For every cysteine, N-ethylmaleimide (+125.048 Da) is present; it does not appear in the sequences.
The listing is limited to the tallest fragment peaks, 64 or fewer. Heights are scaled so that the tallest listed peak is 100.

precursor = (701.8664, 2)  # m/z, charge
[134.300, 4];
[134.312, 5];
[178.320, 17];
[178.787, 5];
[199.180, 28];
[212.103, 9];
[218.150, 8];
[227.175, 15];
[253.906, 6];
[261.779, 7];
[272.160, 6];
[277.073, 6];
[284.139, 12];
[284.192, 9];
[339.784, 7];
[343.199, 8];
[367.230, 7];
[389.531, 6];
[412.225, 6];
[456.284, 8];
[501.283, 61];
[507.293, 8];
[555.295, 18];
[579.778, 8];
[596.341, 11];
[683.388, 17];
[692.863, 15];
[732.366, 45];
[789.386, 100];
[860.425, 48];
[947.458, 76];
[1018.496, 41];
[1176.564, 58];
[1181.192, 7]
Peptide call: LLGTASAGPASASSGR (confidence 90%)
PTMs: none; Theoretical neutral mass: 1401.7212 Da; Precursor mass error: -2.1 ppm; Bonds covered: 6 of 15; Precursor neutral mass: 1401.718 Da; Stretches of unproven order: G3-T4, P9-R16
Explained peaks: y8 (732.366); y9 (789.386); y10 (860.425); y11 (947.458); y12 (1018.496); y14 (1176.564); b2 (227.175); b5 (456.284); y14-H2O^2 (579.778); b7-H2O (596.341); a2 (199.180); parent-H2O^2 (692.863); int(LGT) (272.160); int(LGTA) (343.199)

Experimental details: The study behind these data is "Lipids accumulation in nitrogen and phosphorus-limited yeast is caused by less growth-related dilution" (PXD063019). Species listed for the study: Yarrowia lipolytica and Rhodotorula toruloides. The sample: strain: IFO0880; material: cells; method: label-free data-dependent acquisition, Orbitrap Fusion Lumos. Digestion enzyme: trypsin. Precursors were fragmented using HCD.